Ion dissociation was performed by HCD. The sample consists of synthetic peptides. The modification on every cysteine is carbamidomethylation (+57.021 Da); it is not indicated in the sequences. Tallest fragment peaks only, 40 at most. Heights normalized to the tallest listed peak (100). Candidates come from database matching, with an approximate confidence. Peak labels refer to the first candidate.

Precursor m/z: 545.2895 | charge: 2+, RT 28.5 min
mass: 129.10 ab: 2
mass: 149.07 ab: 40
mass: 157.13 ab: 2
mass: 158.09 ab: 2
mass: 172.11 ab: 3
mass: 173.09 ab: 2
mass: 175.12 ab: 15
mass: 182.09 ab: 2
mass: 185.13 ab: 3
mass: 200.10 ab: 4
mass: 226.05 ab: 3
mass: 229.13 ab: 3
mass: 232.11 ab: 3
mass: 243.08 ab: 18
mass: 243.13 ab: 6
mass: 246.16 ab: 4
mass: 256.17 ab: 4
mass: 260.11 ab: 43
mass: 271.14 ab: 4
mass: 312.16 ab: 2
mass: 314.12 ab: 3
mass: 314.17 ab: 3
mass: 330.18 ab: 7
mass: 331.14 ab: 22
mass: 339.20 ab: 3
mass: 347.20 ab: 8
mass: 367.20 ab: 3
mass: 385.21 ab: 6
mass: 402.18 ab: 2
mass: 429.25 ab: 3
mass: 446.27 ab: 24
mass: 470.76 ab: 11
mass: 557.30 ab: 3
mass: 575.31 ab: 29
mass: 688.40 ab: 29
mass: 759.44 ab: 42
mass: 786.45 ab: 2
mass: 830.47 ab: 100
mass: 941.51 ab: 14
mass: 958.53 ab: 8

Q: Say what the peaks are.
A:
157.13: AL-CO internal
158.09: y(1)-NH3
172.11: QA-CO internal
173.09: TA internal
175.12: y(1)
185.13: AL internal
200.10: QA internal
229.13: y(2)-NH3
232.11: a(2)
243.08: b(2)-NH3
243.13: LE internal
246.16: y(2)
256.17: AAL internal
260.11: b(2)
271.14: QAA internal
314.12: b(3)-NH3
314.17: ALE internal
330.18: y(3)-NH3
331.14: b(3)
347.20: y(3)
385.21: AALE internal
402.18: b(4)
429.25: y(4)-NH3
446.27: y(4)
470.76: y(9)-H2O++
557.30: y(5)-H2O
575.31: y(5)
688.40: y(6)
759.44: y(7)
830.47: y(8)
941.51: y(9)-NH3
958.53: y(9)

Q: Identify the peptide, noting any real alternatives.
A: MQAALEVTAR
Confidence: 99%
Close rivals: n/a

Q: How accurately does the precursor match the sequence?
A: The error is -0.4 ppm, given a calculated m/z of 545.2897.

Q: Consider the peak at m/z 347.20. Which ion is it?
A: The ion y(3) accounts for m/z 347.20: the last 3 residues (TAR), charge 1+.